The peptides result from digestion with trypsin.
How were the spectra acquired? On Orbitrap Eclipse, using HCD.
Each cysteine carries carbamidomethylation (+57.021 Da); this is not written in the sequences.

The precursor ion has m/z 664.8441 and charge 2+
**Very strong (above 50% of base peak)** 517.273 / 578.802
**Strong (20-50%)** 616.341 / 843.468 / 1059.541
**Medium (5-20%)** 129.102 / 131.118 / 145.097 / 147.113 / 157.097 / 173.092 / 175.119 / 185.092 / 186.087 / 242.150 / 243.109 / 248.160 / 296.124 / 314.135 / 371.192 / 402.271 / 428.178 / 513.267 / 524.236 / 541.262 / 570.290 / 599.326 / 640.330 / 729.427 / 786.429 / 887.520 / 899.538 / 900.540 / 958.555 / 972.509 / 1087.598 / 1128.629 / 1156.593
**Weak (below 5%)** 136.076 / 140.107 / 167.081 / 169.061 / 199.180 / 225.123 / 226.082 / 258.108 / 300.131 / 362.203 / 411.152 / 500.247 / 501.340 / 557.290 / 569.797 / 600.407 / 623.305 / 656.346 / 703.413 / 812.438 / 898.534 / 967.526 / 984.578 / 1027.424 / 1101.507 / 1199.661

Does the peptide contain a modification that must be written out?
No modifications to list.

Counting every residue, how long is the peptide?
Number of residues: 13.

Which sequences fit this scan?
ATPSENLVPSSAR
Confidence: 0.99

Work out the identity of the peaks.
a2 (145.097), internal PS-CO (157.097), internal PS-H2O (167.081), b2 (173.092), y1 (175.119), internal PS (185.092), a3 (242.150), internal PSE-H2O (296.124), internal PSE (314.135), internal VPSS (371.192), internal PSEN (428.178), y5-NH3 (500.247), y5 (517.273), internal PSENL (541.262), y11-H2O^2 (569.797), y11-NH3^2 (570.290), y11^2 (578.802), y6 (616.341), internal PSENLV (640.330), y7 (729.427), y8 (843.468), y9 (972.509), y10 (1059.541), y11 (1156.593)

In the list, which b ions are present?
b2.

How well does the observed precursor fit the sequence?
The expected m/z is 664.8439, making the error +0.3 ppm.

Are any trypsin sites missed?
It has none.